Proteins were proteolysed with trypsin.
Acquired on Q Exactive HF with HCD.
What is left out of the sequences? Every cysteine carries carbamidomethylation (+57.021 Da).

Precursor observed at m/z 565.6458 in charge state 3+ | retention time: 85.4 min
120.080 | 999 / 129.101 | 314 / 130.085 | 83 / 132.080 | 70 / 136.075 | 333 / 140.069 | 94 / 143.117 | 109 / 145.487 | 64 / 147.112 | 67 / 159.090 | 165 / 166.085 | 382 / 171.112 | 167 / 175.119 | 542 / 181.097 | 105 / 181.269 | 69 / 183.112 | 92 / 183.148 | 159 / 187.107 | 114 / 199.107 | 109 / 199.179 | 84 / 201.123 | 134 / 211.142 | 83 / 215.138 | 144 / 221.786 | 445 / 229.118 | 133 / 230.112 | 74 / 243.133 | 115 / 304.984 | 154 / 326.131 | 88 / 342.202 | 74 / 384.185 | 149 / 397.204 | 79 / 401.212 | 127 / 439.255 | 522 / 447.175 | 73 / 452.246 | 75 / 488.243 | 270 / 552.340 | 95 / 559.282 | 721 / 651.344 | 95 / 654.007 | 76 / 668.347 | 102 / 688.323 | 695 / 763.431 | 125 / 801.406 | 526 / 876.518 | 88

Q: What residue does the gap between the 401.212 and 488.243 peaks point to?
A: The interval measures 87.031 and matches serine (S), residue mass 87.032.

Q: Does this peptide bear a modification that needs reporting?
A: Nope.

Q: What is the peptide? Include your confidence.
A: QTPLIDLLLEASPER, probability 0.99

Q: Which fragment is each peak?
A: 175.119 -> y1, 401.212 -> y3, 488.243 -> y4, 559.282 -> y5, 688.323 -> y6, 801.406 -> y7, 230.112 -> b2, 384.185 -> y3-NH3, 763.431 -> b7-H2O, 876.518 -> b8-H2O, 342.202 -> internal LID, 439.255 -> internal PLID, 552.340 -> internal PLIDL

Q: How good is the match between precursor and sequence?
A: Calc. m/z 565.6490, error -5.6 ppm.

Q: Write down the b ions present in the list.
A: b2.